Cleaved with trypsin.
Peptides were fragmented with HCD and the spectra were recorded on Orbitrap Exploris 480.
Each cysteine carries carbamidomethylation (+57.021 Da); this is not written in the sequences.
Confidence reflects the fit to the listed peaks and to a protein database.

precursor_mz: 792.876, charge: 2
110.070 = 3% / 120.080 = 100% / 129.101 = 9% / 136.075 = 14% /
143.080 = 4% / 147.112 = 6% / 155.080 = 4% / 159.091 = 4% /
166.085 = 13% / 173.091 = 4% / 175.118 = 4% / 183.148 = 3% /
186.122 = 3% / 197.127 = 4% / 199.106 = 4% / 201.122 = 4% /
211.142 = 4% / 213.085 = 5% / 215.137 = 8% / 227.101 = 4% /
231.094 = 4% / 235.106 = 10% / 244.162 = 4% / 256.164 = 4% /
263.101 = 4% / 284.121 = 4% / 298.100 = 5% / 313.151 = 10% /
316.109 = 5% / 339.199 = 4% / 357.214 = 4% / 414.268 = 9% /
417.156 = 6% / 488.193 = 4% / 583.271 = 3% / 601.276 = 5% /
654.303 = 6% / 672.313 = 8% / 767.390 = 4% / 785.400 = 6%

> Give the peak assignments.
120.08 is imm. F, 143.08 is b2, 155.08 is internal-TA-H2O, 166.09 is y1, 173.09 is internal-TA, 197.13 is internal-LT-H2O, 213.09 is internal-TE-H2O, 215.14 is internal-LT, 231.09 is internal-TE, 235.11 is internal-DF-CO, 256.16 is b3, 263.10 is internal-DF, 298.10 is internal-ADE-H2O, 313.15 is y2, 316.11 is internal-ADE, 339.20 is b4-H2O, 357.21 is b4, 417.16 is internal-TADE, 654.30 is b7-H2O, 672.31 is b7, 767.39 is b8-H2O, 785.40 is b8

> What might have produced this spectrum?
AALTADEIATEADFF
Confidence: confident, 99%